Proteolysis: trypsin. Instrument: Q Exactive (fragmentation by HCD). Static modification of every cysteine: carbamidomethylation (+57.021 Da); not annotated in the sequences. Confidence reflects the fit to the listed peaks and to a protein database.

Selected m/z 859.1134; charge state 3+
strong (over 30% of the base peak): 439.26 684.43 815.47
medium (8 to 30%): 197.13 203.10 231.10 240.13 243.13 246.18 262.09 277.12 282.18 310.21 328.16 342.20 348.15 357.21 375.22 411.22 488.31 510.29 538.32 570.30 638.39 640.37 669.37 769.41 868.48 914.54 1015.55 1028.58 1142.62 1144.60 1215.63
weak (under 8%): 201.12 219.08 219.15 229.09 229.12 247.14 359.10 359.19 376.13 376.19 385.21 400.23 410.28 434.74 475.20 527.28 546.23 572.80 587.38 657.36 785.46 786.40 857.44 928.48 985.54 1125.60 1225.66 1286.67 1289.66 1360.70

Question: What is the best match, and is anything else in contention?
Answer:
* TEKPALEVFEAAM[+15.9949]NNVMPVLEVK (0.99)

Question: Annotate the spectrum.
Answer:
197.13: internal-PV
201.12: internal-EV-CO
203.10: a2
219.08: internal-AM[+15.9949]
219.15: internal-VF-CO
229.09: internal-NN
229.12: internal-EV
231.10: b2
243.13: internal-LE
246.18: y2
247.14: internal-VF
262.09: internal-M[+15.9949]N
277.12: internal-FE
282.18: internal-PAL
310.21: internal-PVL
342.20: internal-LEV
348.15: internal-FEA
357.21: y3-H2O
359.19: b3
375.22: y3
376.13: internal-M[+15.9949]NN
376.19: internal-EVF
385.21: b7²⁺
410.28: internal-KPAL
411.22: internal-PALE
434.74: b8²⁺
439.26: internal-PVLE
475.20: internal-M[+15.9949]NNV
488.31: y4
510.29: internal-PALEV
527.28: b5
538.32: internal-PVLEV
572.80: b10²⁺
587.38: y5
640.37: b6
657.36: internal-PALEVF
684.43: y6
769.41: b7
815.47: y7
868.48: b8
914.54: y8
1015.55: b9
1028.58: y9
1125.60: y10-NH3
1142.62: y10
1144.60: b10
1215.63: b11
1225.66: y11-CH4SO
1286.67: b12
1289.66: y11
1360.70: y12

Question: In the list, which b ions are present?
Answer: b2, b3, b5, b6, b7, b8, b9, b10, b11 and b12.